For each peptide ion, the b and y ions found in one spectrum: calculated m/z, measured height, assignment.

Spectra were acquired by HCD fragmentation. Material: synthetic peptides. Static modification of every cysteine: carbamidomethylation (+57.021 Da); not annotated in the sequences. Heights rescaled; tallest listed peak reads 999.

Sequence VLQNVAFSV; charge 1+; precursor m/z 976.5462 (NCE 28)
205.118:49 (y2);
213.160:128 (b2);
341.218:366 (b3);
352.187:69 (y3);
423.224:50 (y4);
455.261:999 (b4);
522.292:38 (y5);
554.330:989 (b5);
625.367:563 (b6);
636.335:55 (y6);
764.394:56 (y7);
772.435:333 (b7);
859.467:116 (b8)

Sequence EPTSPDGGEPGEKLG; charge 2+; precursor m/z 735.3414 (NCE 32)
189.123:80 (y2);
227.103:48 (b2);
317.218:169 (y3);
328.150:23 (b3);
415.182:61 (b4);
446.261:26 (y4);
503.282:43 (y5);
528.254:379 (y11²⁺);
571.770:87 (y12²⁺);
600.335:999 (y6);
622.294:6 (y13²⁺);
627.262:5 (b6);
670.820:70 (y14²⁺);
729.378:31 (y7);
741.305:33 (b8);
786.399:62 (y8);
843.421:268 (y9);
870.348:65 (b9);
958.448:139 (y10);
1024.422:32 (b11);
1055.500:843 (y11);
1142.532:139 (y12);
1153.464:44 (b12);
1243.580:86 (y13)

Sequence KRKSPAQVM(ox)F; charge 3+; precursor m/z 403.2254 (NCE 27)
166.086:322 (y1);
250.669:9 (b4²⁺);
285.203:13 (b2);
299.195:14 (b5²⁺);
313.122:47 (y2);
334.714:18 (b6²⁺);
398.743:479 (b7²⁺);
413.298:22 (b3);
448.277:999 (b8²⁺);
500.330:18 (b4);
521.795:365 (b9²⁺);
668.420:18 (b6);
796.479:30 (b7)

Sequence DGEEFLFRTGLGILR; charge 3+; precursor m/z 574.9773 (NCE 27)
173.056:155 (b2);
175.119:20 (y1);
229.658:4 (y4²⁺);
286.200:7 (y5²⁺);
288.203:16 (y2);
302.098:209 (b3);
401.287:11 (y3);
431.141:95 (b4);
443.285:153 (y8²⁺);
458.309:133 (y4);
497.735:11 (b8²⁺);
516.819:545 (y9²⁺);
548.259:6 (b9²⁺);
571.393:39 (y5);
573.361:627 (y10²⁺);
576.770:5 (b10²⁺);
578.209:40 (b5);
628.414:41 (y6);
646.896:999 (y11²⁺);
691.293:15 (b6);
711.417:985 (y12²⁺);
729.462:60 (y7);
775.938:202 (y13²⁺);
804.449:55 (y14²⁺);
838.362:3 (b7);
994.463:3 (b8);
1152.532:16 (b10)

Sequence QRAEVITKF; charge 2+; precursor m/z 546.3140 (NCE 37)
166.086:551 (y1);
285.167:98 (b2);
294.181:358 (y2);
395.229:131 (y3);
485.247:538 (b4);
584.315:999 (b5);
697.399:914 (b6);
798.447:574 (b7)

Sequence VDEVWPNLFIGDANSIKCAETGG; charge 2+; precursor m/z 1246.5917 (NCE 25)
344.145:331 (b3);
443.214:488 (b4);
594.219:39 (y6);
629.293:651 (b5);
722.314:273 (y7);
840.389:53 (b7);
922.430:104 (y9);
932.449:999 (y18²⁺);
953.473:209 (b8);
1025.489:769 (y19²⁺);
1036.473:120 (y10);
1100.541:187 (b9);
1107.510:104 (y11);
1130.041:104 (b20²⁺);
1180.565:85 (b21²⁺);
1213.625:182 (b10);
1279.558:390 (y13);
1392.642:142 (y14);
1539.711:164 (y15);
1863.891:151 (y18)

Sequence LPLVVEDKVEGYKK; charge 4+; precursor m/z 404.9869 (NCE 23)
147.113:37 (y1);
211.144:111 (b2);
219.639:2 (y3²⁺);
248.150:28 (y4²⁺);
275.208:9 (y2);
284.504:7 (y7³⁺);
322.847:105 (y8³⁺);
324.228:24 (b3);
362.205:17 (y6²⁺);
365.861:6 (y9³⁺);
398.884:26 (y10³⁺);
423.297:66 (b4);
426.253:27 (y7²⁺);
431.906:26 (y11³⁺);
447.768:3 (b8²⁺);
469.601:74 (y12³⁺);
483.766:80 (y8²⁺);
490.945:7 (b13³⁺);
495.293:26 (y4);
501.952:999 (y13³⁺);
522.365:14 (b5);
548.288:133 (y9²⁺);
561.824:3 (b10²⁺);
597.822:236 (y10²⁺);
624.335:25 (y5);
647.356:178 (y11²⁺);
651.408:8 (b6);
703.898:52 (y12²⁺);
723.404:16 (y6);
851.499:2 (y7);
966.525:3 (y8);
1095.568:3 (y9)

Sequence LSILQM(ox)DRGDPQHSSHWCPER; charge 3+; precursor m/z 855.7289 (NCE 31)
175.119:238 (y1);
201.123:114 (b2);
314.207:81 (b3);
401.214:138 (y3);
442.695:50 (y6²⁺);
529.727:40 (y8²⁺);
561.245:193 (y4);
598.257:343 (y9²⁺);
710.812:999 (y11²⁺);
747.324:244 (y5);
754.370:52 (b13²⁺);
797.886:41 (b14²⁺);
874.887:104 (y14²⁺);
884.383:200 (y6);
971.415:201 (y7);
1005.918:59 (y16²⁺);
1058.447:365 (y8);
1069.948:47 (y17²⁺);
1145.562:468 (b10);
1183.032:41 (y19²⁺);
1195.506:173 (y9);
1370.673:79 (b12);
1420.618:106 (y11)

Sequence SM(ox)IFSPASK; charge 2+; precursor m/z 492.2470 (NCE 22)
147.113:20 (y1);
234.145:32 (y2);
235.075:882 (b2);
305.182:8 (y3);
348.159:288 (b3);
375.213:14 (y7²⁺);
402.235:126 (y4);
448.731:116 (y8²⁺);
489.267:251 (y5);
495.227:52 (b4);
582.259:27 (b5);
636.335:714 (y6);
749.419:999 (y7);
837.381:8 (b8);
896.455:3 (y8)

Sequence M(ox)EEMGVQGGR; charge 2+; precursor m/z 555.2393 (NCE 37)
175.119:700 (y1);
289.162:345 (y3);
406.128:502 (b3);
417.220:307 (y4);
573.310:445 (y6);
704.351:999 (y7);
833.393:654 (y8)